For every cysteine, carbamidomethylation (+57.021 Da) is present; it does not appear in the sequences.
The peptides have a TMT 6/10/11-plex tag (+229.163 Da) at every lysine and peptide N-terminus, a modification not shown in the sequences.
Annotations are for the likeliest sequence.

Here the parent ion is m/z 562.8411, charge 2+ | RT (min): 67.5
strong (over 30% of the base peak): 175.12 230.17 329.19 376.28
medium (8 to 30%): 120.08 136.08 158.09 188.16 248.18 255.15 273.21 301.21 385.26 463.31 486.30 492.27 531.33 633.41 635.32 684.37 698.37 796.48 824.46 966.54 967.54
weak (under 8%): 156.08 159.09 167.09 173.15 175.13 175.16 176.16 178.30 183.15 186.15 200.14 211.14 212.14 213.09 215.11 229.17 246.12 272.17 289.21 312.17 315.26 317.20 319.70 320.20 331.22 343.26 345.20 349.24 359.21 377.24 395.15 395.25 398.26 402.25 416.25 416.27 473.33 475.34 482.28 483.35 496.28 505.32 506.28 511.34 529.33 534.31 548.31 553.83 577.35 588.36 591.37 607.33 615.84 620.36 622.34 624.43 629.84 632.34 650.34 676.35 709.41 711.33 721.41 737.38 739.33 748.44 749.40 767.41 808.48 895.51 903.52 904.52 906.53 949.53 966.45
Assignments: y1-NH3 158.09, y1 175.12, intact tag 230.17, y2-NH3 255.15, y2 272.17, a1 273.21, b1 301.21, y3-NH3 312.17, y3 329.19, b2 398.26, a3 483.35, internal PLLGD 496.28, b3 511.34, prec-H2O²⁺ 553.83, b4 624.43, b6 796.48, y8 824.46
Proposed peptide: APLLGDGPR
P(correct): 90%
Mods: only the fixed ones | Chemical formula: C47[13C]4H86N13[15N]O14 | Monoisotopic mass: 1123.6552 Da | Error: +11.0 ppm | Share of listed intensity explained: 35% | From protein: pre-mRNA 3' end processing protein WDR33 (Wdr33, Q8K4P0) | Location: 901-909 | Taxon: Mus musculus | Precursor neutral mass: 1123.668 Da | Residues whose order the peaks leave open: G5-D6

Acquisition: The sample was obtained from Mus musculus. The sample: material: spinal cord, Triton X-100 insoluble fraction; extract: 0.5% Triton X-100 insoluble fraction. The sample was digested using trypsin. Acquisition instrument: Orbitrap Fusion Lumos.